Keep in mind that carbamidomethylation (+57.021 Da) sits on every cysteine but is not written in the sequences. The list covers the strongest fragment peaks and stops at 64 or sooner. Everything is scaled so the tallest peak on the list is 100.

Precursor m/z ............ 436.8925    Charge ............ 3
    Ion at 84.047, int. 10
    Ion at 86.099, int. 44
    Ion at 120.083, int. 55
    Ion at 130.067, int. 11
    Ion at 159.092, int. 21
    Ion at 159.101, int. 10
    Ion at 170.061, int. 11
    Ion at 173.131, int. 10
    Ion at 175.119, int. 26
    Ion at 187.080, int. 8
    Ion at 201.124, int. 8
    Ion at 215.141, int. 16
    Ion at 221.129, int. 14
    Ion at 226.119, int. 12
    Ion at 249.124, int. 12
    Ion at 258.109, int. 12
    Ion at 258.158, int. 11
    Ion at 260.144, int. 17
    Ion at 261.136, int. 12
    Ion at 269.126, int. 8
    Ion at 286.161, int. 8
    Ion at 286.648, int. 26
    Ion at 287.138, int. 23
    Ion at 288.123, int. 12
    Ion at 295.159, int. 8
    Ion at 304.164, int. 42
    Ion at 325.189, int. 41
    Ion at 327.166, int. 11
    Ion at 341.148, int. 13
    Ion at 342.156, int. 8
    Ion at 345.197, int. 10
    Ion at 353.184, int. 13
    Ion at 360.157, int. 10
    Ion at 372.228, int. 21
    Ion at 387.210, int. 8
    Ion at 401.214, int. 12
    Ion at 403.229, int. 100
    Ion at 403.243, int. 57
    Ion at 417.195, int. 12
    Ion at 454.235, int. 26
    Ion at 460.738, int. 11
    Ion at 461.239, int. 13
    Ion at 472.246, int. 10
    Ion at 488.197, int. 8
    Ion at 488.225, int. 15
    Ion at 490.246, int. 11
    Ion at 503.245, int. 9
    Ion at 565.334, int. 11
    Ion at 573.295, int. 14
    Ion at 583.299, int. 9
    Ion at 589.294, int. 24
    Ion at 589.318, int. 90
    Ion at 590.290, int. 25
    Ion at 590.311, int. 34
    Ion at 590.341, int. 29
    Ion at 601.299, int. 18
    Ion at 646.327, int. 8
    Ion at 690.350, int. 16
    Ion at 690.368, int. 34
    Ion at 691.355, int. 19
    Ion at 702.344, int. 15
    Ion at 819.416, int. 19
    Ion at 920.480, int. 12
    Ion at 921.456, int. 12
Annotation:
y(1) +R 175.119
y(2) +E 304.164
y(3) +V 403.229
y(4) +W 589.318
y(4)(2+) 295.159
y(5) +T 690.350
y(10)(2+) 590.311
b(3) +EGA 258.109
b(5) +IT 472.246
y(2)-NH3 287.138
y(4)-NH3(2+) 286.648
y(6)-H2O 819.416
y(7)-H2O 920.480
y(7)-NH3 921.456
y(7)-H2O(2+) 460.738
b(4)-H2O 353.184
b(5)-H2O 454.235
b(6)-H2O 601.299
b(7)-H2O 702.344
IT internal 215.141
TF-CO internal 221.129
TF internal 249.124
imm(L/I) 86.099
imm(F) 120.083
imm(W) 159.092
Rank 1: EGAITFTWVER - 0.99
Mods: none
Molecular formula: C60H89N15O18
Share of listed intensity explained: 54%
Bonds covered: 8 of 10
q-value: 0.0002
Protein match: Signal transducer and activator of transcription 1-alpha/beta (STAT1, P42224)
Residues whose order the peaks leave open: G2-A3, I4-T5

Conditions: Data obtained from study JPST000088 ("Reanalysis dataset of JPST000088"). organism=Homo sapiens. Raw data were re-searched with three search engines and a combined score under target-decoy FDR control. Runs are repeated analyses of the same fibroblast line, with no experimental groups. The proteins were cleaved with trypsin. Run on TripleTOF 5600.